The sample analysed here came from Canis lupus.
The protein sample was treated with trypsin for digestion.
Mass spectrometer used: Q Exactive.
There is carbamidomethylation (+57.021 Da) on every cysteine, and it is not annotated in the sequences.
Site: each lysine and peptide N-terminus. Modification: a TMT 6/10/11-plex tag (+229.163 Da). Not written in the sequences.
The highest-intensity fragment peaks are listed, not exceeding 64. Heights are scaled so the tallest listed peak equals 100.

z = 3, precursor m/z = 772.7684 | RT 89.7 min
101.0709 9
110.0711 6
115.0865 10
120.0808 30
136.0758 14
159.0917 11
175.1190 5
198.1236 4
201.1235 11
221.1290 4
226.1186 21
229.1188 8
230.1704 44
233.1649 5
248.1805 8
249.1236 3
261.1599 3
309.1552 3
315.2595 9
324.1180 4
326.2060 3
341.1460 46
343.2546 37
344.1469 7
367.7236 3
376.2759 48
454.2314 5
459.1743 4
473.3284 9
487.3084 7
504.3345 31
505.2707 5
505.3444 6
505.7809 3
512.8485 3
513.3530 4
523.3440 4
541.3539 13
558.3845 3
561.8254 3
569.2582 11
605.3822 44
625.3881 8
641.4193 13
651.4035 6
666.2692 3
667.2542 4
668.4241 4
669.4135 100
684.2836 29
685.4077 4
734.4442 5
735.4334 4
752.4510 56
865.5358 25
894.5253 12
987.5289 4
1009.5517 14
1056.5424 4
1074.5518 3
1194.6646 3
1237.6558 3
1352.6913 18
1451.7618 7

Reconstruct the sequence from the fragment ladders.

The precursor's neutral mass is 2315.283 Da, given m/z 772.7684 and charge 3+.

y series, C-terminal residue first, counted from water plus a proton (19.018):
y1 376.2759: +357.2581 = K(+229.16)
y2 504.3345: +128.0586 = Q
y3 605.3822: +101.0477 = T
y4 752.4510: +147.0688 = F
y5 865.5358: +113.0848 = L/I
y? 1194.6646: +329.1288 = unidentified residues
Final y -> MH+: 1121.63 = unidentified residues

b ions: N-terminus first, starting mass one proton (1.007):
b1 343.2546: +342.2473 = L/I with the terminal +229.16
b3 541.3539: +198.0993 = possibly P + T (order not shown)
b4 669.4135: +128.0596 = Q
b6 894.5253: +225.1118 = possibly P + Q (order not shown)
b7 1009.5517: +115.0264 = D
b9 1237.6558: +228.1041 = possibly D + L/I, or E + V, or M + P, or N + N (order not shown)
b10 1352.6913: +115.0355 = D
b11 1451.7618: +99.0705 = V

Given the precursor mass, the b ion at 1009.5517 and the y ion at 1194.6646 break bonds that are 113.08 apart: L/I
Given the precursor mass, the b ion at 1237.6558 and the y ion at 1194.6646 break bonds that are 115.02 apart: D

Result: L[198.0993 Da]Q[225.1118 Da]DLDDVLFTQK, incomplete where a mass is shown. I and L are not distinguished.

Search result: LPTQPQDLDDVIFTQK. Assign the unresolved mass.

198.0993: PT, 198.100 by calculation
225.1118: PQ, 225.111 by calculation
Calculated mass 2315.278 Da; observed 2315.283 Da.

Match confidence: 99%
Fragment matches:
101.0709 → imm. Q
120.0808 → imm. F
198.1236 → int QP-CO
201.1235 → int DL-CO
221.1290 → int FT-CO
226.1186 → int QP
229.1188 → int DL
230.1704 → cleaved tag
233.1649 → int IF-CO
249.1236 → int FT
261.1599 → int IF
315.2595 → a1
341.1460 → int PQD
343.2546 → b1
344.1469 → int DLD
367.7236 → y4-H2O 2+
376.2759 → y1
454.2314 → int PQDL
459.1743 → int DLDD
487.3084 → y2-NH3
504.3345 → y2
523.3440 → b3-H2O
541.3539 → b3
569.2582 → int PQDLD
605.3822 → y3
641.4193 → a4
651.4035 → b4-H2O
669.4135 → b4
684.2836 → int PQDLDD
734.4442 → y4-H2O
752.4510 → y4
865.5358 → y5
894.5253 → b6
987.5289 → y15 2+
1009.5517 → b7
1194.6646 → y8
1237.6558 → b9
1352.6913 → b10
1451.7618 → b11